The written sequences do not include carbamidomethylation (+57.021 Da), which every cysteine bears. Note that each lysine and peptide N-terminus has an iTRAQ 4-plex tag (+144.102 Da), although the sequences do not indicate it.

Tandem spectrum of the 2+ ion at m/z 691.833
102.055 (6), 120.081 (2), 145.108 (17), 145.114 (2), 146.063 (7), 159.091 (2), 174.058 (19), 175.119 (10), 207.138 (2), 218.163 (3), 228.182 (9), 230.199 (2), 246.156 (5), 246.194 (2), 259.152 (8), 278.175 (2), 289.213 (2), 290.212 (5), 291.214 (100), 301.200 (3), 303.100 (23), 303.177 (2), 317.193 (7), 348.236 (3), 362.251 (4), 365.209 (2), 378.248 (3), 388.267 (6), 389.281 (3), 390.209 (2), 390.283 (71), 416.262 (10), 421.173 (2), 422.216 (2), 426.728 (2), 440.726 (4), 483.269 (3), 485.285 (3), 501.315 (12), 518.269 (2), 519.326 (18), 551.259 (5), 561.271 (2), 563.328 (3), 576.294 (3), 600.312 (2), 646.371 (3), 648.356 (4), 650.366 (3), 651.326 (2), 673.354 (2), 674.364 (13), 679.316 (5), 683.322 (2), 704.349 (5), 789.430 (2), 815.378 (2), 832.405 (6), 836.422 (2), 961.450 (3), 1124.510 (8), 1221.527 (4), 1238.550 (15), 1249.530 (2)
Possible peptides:
1. NYEQWQSQR - 90%
Theoretical neutral mass: 1381.6497 Da | Explained intensity: 19% | Bond coverage: 8 of 8 | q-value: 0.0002 | Source protein: NEDD4-like E3 ubiquitin-protein ligase WWP2 (Wwp2, Q9DBH0) | Position in protein: 368-376 | Organism: Mus musculus | Neutral mass: 1381.651 Da | Order not fixed by the main ion series: none
Annotation:
* 102.055 = immonium E
* 145.108 = tag ion
* 159.091 = immonium W
* 175.119 = y1+
* 259.152 = b1+
* 303.177 = y2+
* 390.209 = y3+
* 422.216 = b2+
* 518.269 = y4+
* 551.259 = b3+
* 651.326 = a4+
* 679.316 = b4+
* 683.322 = parent-NH3++
* 704.349 = y5+
* 815.378 = y6-NH3+
* 832.405 = y6+
* 961.450 = y7+
* 1124.510 = y8+

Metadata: Sample: Mus musculus. Conditions of this sample: material: sperm; itraq mix: Cmtm4 knockout and wild type. Cleavage enzyme: trypsin. The experiment used Q Exactive as its mass spectrometer.